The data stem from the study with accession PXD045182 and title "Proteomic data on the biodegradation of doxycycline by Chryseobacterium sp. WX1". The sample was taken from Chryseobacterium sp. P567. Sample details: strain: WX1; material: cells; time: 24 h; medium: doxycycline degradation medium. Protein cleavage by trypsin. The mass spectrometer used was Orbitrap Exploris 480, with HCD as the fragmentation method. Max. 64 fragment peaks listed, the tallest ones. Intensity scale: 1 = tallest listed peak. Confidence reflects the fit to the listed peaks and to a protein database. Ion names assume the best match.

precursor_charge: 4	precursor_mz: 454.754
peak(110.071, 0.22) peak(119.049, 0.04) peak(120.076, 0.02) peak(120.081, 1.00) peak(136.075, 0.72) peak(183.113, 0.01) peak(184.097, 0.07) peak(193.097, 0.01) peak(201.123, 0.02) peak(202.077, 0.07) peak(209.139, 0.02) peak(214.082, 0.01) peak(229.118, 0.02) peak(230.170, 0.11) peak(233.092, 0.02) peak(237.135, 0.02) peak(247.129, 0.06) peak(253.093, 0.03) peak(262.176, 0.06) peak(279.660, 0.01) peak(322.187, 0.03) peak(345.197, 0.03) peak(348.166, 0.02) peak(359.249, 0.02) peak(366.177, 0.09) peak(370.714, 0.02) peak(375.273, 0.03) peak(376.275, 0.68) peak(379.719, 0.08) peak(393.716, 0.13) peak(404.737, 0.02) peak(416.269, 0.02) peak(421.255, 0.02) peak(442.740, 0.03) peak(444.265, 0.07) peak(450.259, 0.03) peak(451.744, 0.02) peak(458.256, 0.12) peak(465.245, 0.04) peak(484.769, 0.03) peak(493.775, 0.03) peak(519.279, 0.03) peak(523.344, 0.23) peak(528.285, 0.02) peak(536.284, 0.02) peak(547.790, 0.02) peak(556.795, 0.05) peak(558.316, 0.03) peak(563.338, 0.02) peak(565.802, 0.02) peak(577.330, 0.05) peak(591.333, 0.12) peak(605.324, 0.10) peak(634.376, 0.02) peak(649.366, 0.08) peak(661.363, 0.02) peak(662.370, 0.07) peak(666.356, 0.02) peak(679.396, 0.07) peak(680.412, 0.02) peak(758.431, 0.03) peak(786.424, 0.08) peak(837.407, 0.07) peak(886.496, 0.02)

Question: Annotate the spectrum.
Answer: 120.081 [F immonium], 136.075 [Y immonium], 376.275 [y1], 523.344 [y2], 110.071 [H immonium], 393.716 [b7^2], 230.170 [cleaved tag], 366.177 [b3], 649.366 [b6], 786.424 [b7], 262.176 [y2^2], 556.795 [b11-H2O^2], 465.245 [b4], 253.093 [internal DH], 322.187 [internal LAH], 450.259 [b8^2], 493.775 [b9^2], 758.431 [a7], 484.769 [b9-H2O^2], 421.255 [internal HVLA], 209.139 [internal HV-CO], 201.123 [a2], 565.802 [b11^2], 229.118 [b2], 359.249 [y1-NH3], 528.285 [b10-H2O^2], 348.166 [b3-H2O], 237.135 [internal HV]

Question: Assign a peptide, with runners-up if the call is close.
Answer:
1. IDHVLAHISSGYFK[+229.1629] | near certain

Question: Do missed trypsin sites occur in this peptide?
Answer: Zero missed sites.

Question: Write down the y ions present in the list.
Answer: y1 and y2.

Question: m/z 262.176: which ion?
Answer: Peak at m/z 262.176, assigned y2^2: the last 2 residues (FK), charge 2+.

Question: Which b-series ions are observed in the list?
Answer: b2, b3, b4, b6, b7, b8, b9 and b11.